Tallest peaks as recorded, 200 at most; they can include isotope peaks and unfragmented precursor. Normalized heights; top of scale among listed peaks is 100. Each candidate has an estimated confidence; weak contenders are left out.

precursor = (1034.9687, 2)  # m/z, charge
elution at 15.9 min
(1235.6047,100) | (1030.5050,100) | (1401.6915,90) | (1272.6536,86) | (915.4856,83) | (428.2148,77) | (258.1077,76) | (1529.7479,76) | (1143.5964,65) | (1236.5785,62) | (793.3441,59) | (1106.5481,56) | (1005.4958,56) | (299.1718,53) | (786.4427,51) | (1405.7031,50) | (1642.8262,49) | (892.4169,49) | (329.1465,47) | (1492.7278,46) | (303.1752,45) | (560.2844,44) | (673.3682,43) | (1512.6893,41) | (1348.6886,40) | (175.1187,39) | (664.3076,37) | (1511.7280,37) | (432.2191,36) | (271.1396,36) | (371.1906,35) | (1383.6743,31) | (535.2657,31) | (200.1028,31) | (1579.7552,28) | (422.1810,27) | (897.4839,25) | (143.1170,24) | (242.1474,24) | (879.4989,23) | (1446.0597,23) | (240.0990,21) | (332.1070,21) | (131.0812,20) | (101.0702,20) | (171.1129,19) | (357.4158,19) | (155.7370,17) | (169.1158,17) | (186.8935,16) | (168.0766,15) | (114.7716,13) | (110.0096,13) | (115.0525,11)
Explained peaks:
175.1187: y1+
422.1810: y3+
535.2657: y4+
664.3076: y5+
793.3441: y6+
892.4169: y7+
1005.4958: y8+
1106.5481: y9+
1235.6047: y10+
1348.6886: y11+
1405.7031: y12+
1492.7278: y13+
1579.7552: y14+
131.0812: a2+
332.1070: internal SDE
Best hit: SASDESSGIETLVEELC[+57.0215]SR
Match confidence: almost certain, 99%
Alternative assignments: -
Precursor mass error: -1.8 ppm; Explained intensity: 29%; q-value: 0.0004; Order not fixed by the main ion series: S1-E5, C17-S18

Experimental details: Conditions of this sample: material: cells. Proteolysis was carried out with trypsin. Which instrument? Orbitrap Fusion Lumos.